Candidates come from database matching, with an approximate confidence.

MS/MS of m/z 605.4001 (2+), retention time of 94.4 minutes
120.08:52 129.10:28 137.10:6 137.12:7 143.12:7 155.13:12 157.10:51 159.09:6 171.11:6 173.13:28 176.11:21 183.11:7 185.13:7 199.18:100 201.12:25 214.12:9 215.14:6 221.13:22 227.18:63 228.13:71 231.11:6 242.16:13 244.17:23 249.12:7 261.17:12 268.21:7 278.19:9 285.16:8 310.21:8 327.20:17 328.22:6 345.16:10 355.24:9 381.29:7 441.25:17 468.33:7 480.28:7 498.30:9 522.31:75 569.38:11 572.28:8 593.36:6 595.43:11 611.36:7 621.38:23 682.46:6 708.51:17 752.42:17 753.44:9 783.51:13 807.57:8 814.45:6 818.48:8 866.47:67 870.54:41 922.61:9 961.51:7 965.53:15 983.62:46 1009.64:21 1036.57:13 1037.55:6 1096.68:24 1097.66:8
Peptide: LLLSTLTLLSK(+8.01) (confidence 99%)
Bonds covered: 9 of 10 | Residues whose order the peaks leave open: none
Peaks accounted for: y1-H2O = 137.12 | y1 = 155.13 | a2 = 199.18 | b2 = 227.18 | y2 = 242.16 | int LTL-H2O = 310.21 | int LTL = 328.22 | y3 = 355.24 | y4 = 468.33 | y5 = 569.38 | y6 = 682.46 | y7 = 783.51 | y8 = 870.54 | y9 = 983.62

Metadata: Organism of origin: Homo sapiens. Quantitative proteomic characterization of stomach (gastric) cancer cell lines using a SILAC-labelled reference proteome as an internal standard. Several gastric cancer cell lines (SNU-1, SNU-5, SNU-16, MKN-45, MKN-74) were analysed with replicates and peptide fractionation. Digestion protease: trypsin. The instrument in this experiment was Q Exactive; ions were fragmented by HCD.